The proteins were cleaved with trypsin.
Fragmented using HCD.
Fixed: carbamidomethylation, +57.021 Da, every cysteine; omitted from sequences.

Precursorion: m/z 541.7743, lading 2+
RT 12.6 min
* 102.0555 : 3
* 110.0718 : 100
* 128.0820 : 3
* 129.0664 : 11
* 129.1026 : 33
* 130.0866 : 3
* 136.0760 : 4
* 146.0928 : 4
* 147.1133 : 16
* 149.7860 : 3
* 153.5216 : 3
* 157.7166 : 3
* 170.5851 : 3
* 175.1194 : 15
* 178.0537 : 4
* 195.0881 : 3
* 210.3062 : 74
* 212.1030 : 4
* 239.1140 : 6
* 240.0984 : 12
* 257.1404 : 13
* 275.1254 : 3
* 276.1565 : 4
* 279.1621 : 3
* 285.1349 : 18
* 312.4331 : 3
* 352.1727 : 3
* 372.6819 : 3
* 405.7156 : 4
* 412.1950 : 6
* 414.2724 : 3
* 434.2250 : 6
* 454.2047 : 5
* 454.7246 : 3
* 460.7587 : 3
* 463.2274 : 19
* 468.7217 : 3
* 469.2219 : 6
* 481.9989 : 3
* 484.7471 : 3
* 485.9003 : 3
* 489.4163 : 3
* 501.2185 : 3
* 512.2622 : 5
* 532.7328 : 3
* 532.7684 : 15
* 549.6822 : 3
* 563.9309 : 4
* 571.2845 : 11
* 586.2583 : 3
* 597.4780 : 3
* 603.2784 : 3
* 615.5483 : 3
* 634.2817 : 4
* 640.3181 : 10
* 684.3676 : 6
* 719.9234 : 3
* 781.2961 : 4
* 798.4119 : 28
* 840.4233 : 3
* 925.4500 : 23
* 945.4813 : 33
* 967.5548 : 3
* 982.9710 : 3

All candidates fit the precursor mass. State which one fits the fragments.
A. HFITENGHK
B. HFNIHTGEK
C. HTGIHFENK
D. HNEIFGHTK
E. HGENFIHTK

HFNIHTGEK, listed as B. The b and y ion matches total 5 for A, 10 for B, 4 for C, 3 for D and 4 for E.

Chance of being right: 99%
Fragment matches:
102.06  E immonium
110.07  H immonium
129.10  y1-18
130.09  y1-17
147.11  y1
239.11  HT internal
257.14  a2
276.16  y2
285.13  b2
434.23  y4
468.72  b8^2
512.26  b4
532.77  parent-18^2
571.28  y5
684.37  y6
798.41  y7
945.48  y8